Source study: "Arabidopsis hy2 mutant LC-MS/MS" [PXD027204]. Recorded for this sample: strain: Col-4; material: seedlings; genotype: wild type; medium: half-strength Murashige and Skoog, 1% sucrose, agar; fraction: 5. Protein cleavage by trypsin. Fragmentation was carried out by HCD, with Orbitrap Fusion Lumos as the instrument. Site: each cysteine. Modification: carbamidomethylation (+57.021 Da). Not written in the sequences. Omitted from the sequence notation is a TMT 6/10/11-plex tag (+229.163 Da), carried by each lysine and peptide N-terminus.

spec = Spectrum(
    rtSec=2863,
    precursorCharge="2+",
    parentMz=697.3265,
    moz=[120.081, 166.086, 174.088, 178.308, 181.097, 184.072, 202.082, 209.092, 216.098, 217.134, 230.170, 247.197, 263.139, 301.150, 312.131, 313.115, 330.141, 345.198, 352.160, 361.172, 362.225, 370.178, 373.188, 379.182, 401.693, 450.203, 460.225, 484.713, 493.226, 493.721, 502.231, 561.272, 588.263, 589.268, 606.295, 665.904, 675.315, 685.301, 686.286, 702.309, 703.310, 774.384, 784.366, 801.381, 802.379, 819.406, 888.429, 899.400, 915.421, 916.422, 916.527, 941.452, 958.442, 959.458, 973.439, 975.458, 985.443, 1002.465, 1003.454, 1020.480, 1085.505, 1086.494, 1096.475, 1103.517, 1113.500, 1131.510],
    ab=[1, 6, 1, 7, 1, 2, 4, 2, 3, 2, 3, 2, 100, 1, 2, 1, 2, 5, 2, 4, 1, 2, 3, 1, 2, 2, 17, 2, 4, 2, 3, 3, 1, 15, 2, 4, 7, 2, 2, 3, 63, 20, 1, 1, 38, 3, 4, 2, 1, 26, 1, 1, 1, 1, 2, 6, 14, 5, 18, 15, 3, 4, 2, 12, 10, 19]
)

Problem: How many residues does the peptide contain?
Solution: A total of 10 residues.

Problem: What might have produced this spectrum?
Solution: {"DDENVNSQPF": "99%"}

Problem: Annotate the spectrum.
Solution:
y1	166.086
y2	263.139
b1	345.198
b2	460.225
b3	589.268
b4	703.310
b5	802.379
b6	916.422
b7	1003.454
b8	1131.510
y3-H2O	373.188
b4-H2O	685.301
b4-NH3	686.286
b5-H2O	784.366
b6-NH3	899.400
b7-H2O	985.443
b8-H2O	1113.500
a3	561.272
a4	675.315
a5	774.384
a6	888.429
a7	975.458
a8	1103.517
internal NS-CO	174.088
internal NS-H2O	184.072
internal NS	202.082
internal SQ	216.098
internal VNS	301.150
internal NSQ-H2O	312.131
internal NSQ	330.141
immonium F	120.081
cleaved tag	230.170

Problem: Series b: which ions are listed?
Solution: b1, b2, b3, b4, b5, b6, b7 and b8.

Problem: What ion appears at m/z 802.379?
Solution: The identity of the m/z 802.379 peak is b5: the first 5 residues (DDENV), charge 1+.

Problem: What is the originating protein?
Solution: Ribulose bisphosphate carboxylase large chain (rbcL, O03042), residues 202 to 211; number of other genes with the same peptide: 3.

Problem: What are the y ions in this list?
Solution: y1 and y2.